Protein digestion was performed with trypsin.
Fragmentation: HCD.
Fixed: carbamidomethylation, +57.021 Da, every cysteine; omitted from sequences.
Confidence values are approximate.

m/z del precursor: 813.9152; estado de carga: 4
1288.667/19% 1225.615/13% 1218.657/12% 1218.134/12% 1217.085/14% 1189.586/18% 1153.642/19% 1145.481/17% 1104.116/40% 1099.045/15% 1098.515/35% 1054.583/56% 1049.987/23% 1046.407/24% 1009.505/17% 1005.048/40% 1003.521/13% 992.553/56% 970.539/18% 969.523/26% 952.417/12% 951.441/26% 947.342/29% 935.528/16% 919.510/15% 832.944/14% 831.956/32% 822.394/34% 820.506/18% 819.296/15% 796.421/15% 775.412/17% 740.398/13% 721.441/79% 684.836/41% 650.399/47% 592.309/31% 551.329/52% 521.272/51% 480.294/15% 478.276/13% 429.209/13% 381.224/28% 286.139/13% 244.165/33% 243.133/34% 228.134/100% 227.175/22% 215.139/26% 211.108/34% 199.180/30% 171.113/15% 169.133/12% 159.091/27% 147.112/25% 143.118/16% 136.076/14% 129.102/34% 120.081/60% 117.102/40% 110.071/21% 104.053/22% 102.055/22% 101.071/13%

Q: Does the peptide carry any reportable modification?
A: Nope.

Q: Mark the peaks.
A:
147.112  y1 +K
244.165  y2 +P
381.224  y3 +H
480.294  y4 +V
551.329  y5 +A
650.399  y6 +V
721.441  y7 +A
820.506  y8 +V
935.528  y9 +D
992.553  y10 +G
969.523  y18 2+
1005.048  y19 2+ +A
1054.583  y20 2+ +V
1104.116  y21 2+ +V
1153.642  y22 2+ +V
228.134  b2 +VQ
947.342  b9
1046.407  b10 +V
1145.481  b11 +V
1217.085  b23 2+
129.102  y1-H2O
1218.657  y12-H2O
211.108  b2-NH3
143.118  internal VA-CO
171.113  internal VA
215.139  internal IE-CO
243.133  internal IE
286.139  internal LGD
101.071  imm Q
102.055  imm E
104.053  imm M
110.071  imm H

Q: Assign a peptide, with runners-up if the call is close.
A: VQGSDSDEEVVVATTRIETMLGDVAVAVHPK
Probability: 99%
Also possible: -

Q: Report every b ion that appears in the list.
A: b2, b9, b10, b11 and b23.

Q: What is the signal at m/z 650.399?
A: The ion y6 accounts for m/z 650.399: the last 6 residues (VAVHPK), charge 1+.

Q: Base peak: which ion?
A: The m/z 228.134 peak is b2, meaning the first 2 residues (VQ), charge 1+.

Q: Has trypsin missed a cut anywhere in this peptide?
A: 1: after R16.